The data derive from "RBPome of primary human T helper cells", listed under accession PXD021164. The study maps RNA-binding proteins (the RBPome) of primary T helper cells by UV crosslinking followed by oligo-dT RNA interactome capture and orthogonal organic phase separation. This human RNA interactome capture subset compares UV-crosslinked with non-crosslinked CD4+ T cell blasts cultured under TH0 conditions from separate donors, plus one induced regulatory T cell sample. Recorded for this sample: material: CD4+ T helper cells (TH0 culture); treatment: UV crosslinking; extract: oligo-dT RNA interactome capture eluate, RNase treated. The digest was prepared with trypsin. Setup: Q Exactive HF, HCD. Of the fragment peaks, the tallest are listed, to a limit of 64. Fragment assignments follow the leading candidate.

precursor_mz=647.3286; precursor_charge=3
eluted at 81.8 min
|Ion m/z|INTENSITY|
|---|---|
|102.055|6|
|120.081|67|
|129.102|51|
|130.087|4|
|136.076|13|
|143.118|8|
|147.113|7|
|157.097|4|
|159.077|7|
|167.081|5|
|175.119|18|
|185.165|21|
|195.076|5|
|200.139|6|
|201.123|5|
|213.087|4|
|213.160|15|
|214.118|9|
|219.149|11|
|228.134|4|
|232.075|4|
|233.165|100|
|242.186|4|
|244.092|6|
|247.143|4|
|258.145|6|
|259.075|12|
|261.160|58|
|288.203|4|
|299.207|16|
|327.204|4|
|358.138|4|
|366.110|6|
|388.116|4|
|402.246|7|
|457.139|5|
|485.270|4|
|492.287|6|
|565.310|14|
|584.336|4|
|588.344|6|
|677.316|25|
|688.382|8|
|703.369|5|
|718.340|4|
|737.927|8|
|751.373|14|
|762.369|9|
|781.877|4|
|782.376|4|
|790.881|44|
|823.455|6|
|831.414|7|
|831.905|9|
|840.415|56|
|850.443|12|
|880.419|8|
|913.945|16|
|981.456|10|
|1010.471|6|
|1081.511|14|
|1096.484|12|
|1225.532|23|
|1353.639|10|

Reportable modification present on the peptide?
Yes, the peptide carries carbamidomethylation on E12.

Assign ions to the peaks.
* 102.055 = imm. E
* 120.081 = imm. F
* 129.102 = int(VG-CO)
* 136.076 = imm. Y
* 157.097 = int(VG)
* 175.119 = y1
* 200.139 = int(NL-CO)
* 214.118 = int(VGG)
* 219.149 = int(FV-CO)
* 228.134 = int(NL)
* 233.165 = a2
* 242.186 = int(IK)
* 247.143 = int(FV)
* 258.145 = int(KE)
* 261.160 = b2
* 288.203 = y2
* 299.207 = int(GIK)
* 327.204 = int(VGGI)
* 402.246 = y3
* 565.310 = y4
* 677.316 = y10^2+
* 751.373 = y5
* 762.369 = y12^2+
* 781.877 = y13-H2O^2+
* 782.376 = y13-H2O^2+ 13C
* 790.881 = y13^2+
* 831.414 = y14-H2O^2+
* 831.905 = y14-NH3^2+
* 840.415 = y14^2+
* 880.419 = y6
* 913.945 = y15^2+
* 981.456 = y7
* 1096.484 = y8
* 1225.532 = y9
* 1353.639 = y10

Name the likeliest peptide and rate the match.
  IFVGGIKEDTEE[+57.0215]YNLR [fairly high, 90%]

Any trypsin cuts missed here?
1 altogether: after K7.

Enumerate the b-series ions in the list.
b2.